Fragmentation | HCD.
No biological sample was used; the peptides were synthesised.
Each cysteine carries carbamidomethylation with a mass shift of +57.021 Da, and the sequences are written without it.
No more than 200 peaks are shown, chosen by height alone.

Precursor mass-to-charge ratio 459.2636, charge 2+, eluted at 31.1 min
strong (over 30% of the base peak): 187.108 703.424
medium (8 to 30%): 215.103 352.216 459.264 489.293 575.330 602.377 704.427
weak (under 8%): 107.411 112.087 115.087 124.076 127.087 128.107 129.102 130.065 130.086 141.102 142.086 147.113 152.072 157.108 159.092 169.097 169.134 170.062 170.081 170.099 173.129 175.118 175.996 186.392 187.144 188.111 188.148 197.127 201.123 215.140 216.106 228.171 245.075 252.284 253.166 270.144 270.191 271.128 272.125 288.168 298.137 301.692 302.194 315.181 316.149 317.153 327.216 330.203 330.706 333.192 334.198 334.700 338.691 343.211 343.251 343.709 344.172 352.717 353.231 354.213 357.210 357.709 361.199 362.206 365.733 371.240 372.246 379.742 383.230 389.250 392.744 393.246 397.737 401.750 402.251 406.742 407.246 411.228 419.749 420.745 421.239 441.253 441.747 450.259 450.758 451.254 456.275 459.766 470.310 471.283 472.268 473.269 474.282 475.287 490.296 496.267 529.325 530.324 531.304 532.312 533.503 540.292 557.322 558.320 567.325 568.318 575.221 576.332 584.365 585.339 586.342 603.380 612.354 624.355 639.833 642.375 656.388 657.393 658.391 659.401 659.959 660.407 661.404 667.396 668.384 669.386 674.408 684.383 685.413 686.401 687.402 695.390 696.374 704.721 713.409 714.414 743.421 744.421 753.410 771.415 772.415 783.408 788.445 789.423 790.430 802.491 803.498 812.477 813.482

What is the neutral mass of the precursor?
916.513 Da, where the mass equals 2 times (m/z − 1.00728).

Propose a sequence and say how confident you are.
DVTLRWK
Conf.: 99%

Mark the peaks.
m/z 187.108: a2
m/z 703.424: y5
m/z 704.427: y5 iso1
m/z 352.216: y5²⁺
m/z 602.377: y4
m/z 459.264: precursor²⁺
m/z 215.103: b2
m/z 489.293: y3
m/z 686.401: y5-NH3
m/z 459.766: precursor²⁺ iso1
m/z 352.717: y5²⁺ iso1
m/z 401.750: y6²⁺
m/z 585.339: b5
m/z 603.380: y4 iso1
m/z 371.240: internal-TLR
m/z 188.111: a2 iso1
m/z 685.413: y5-H2O
m/z 316.149: b3
m/z 450.259: precursor-H2O²⁺
m/z 333.192: y2
m/z 402.251: y6²⁺ iso1
m/z 147.113: y1
m/z 557.322: internal-TLRW
m/z 298.137: b3-H2O
m/z 129.102: y1-H2O
m/z 130.086: y1-NH3
m/z 187.144: internal-TL-CO
m/z 392.744: y6-H2O²⁺
m/z 343.211: y5-H2O²⁺
m/z 450.758: precursor-H2O²⁺ iso1
m/z 687.402: y5-NH3 iso1
m/z 490.296: y3 iso1
m/z 472.268: y3-NH3
m/z 586.342: b5 iso1
m/z 771.415: b6
m/z 584.365: y4-H2O
m/z 159.092: imm. W
m/z 743.421: a6
m/z 216.106: b2 iso1
m/z 471.283: y3-H2O
m/z 343.709: y5-H2O²⁺ iso1
m/z 201.123: internal-VT
m/z 173.129: internal-VT-CO
m/z 215.140: internal-TL
m/z 270.191: internal-LR
m/z 301.692: y4²⁺
m/z 372.246: internal-TLR iso1
m/z 393.246: y6-H2O²⁺ iso1
m/z 802.491: y6
m/z 411.228: b4-H2O
m/z 772.415: b6 iso1
m/z 744.421: a6 iso1
m/z 567.325: b5-H2O
m/z 470.310: internal-VTLR
m/z 334.198: y2 iso1
m/z 558.320: internal-TLRW iso1
m/z 353.231: internal-TLR-H2O
m/z 112.087: imm. R-NH3
m/z 317.153: b3 iso1
m/z 315.181: y2-H2O
m/z 473.269: y3-NH3 iso1
m/z 753.410: b6-H2O
m/z 803.498: y6 iso1
m/z 197.127: internal-TL-H2O
m/z 456.275: internal-LRW
m/z 188.148: internal-TL-CO iso1
m/z 302.194: y4²⁺ iso1

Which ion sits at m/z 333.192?
Ion: y2. m/z: 333.192. Corresponds to the last 2 residues (WK), charge 1+.